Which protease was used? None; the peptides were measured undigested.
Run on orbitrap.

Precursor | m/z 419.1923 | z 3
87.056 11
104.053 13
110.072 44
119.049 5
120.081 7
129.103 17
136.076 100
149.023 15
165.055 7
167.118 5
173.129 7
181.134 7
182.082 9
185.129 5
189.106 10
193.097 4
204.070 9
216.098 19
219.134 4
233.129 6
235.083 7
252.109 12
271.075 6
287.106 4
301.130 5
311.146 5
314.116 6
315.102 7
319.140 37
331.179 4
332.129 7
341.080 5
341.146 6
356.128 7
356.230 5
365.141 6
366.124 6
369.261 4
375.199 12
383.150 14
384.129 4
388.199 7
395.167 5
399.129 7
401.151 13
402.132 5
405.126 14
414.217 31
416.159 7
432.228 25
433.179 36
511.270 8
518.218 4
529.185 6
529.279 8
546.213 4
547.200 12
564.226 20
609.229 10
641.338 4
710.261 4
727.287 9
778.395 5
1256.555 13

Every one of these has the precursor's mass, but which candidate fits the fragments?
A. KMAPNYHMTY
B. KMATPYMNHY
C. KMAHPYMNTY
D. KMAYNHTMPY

KMATPYMNHY, choice B.

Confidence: 99%
Peak labels: 182.082 (y1), 319.140 (y2), 433.179 (y3), 564.226 (y4), 727.287 (y5), 331.179 (b3), 432.228 (b4), 529.279 (b5), 301.130 (y2-H2O), 416.159 (y3-NH3), 546.213 (y4-H2O), 547.200 (y4-NH3), 710.261 (y5-NH3), 414.217 (b4-H2O), 511.270 (b5-H2O), 252.109 (internal NH), 383.150 (internal MNH), 87.056 (immonium N), 104.053 (immonium M), 110.072 (immonium H), 136.076 (immonium Y)